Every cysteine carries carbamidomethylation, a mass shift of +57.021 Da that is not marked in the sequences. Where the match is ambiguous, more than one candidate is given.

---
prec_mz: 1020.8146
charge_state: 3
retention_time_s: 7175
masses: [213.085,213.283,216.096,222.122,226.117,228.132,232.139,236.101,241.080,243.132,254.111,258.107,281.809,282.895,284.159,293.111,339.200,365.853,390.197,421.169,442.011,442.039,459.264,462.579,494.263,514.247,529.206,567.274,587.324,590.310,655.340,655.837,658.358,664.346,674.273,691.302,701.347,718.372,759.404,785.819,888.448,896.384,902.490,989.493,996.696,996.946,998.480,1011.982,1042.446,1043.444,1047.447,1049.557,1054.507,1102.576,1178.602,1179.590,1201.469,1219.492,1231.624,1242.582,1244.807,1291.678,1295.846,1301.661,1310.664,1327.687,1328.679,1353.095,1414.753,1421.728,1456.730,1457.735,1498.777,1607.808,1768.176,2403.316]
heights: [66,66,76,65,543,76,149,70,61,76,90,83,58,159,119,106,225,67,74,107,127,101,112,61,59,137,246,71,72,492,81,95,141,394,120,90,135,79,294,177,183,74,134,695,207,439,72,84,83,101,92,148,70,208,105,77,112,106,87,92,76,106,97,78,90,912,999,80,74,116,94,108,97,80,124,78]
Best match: GVYEQNPQMGDPSSLEPQITETAQNIGR picked at isotope +1
Posterior probability: 85%
Competing matches: something else (15%)
Intensity explained: 49%
Bond coverage: 13 of 27
Protein match: Thyroid hormone receptor interactor 10 (TRIP10, A0A671TZK2)
Protein positions: 436-463
Organism: Sparus aurata
Neutral mass: 3059.422 Da (M+1 peak)
Order not shown by the fragments: G1-N6, P7-M9, G10-D11, P12-L15, P17-Q18, N25-I26, G27-R28
Ion assignments: y2 at 232.139, int(PQI) at 339.200, int(YEQ) at 421.169, y4 at 459.264, int(PSSLE) at 514.247, int(PQMGD) at 529.206, y5 at 587.324, y12-18(2+) at 655.340, y12-17(2+) at 655.837, y6 at 658.358, y12(2+) at 664.346, b6-17 at 674.273, b6 at 691.302, y7 at 759.404, y8 at 888.448, y9 at 989.493, y19-17(2+) at 998.480, b9 at 1047.447, y10 at 1102.576, b11 at 1219.492, y12-17 at 1310.664, y12 at 1327.687, y12+i at 1328.679, y13 at 1456.730, y13+i at 1457.735

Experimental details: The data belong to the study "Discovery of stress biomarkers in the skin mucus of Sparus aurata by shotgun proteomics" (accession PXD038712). Species sampled: Sparus aurata. Digest: trypsin. The instrument used was Q Exactive.